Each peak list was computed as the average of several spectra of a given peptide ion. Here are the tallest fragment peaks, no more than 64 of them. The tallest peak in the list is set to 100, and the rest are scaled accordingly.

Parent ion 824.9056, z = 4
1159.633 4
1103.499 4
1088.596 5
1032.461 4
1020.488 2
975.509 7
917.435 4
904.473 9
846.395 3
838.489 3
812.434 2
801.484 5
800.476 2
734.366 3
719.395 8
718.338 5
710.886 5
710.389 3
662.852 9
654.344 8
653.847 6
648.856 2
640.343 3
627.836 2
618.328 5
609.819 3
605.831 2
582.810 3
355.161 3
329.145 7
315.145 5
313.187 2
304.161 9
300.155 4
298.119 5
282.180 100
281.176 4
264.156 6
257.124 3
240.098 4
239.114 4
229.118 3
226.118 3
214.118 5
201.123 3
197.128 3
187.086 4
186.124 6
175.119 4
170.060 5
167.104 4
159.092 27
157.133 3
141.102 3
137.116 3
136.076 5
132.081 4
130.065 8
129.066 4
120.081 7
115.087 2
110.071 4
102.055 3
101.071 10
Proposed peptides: unassigned

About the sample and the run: The sample was prepared from Escherichia coli. Fragmentation was done with HCD.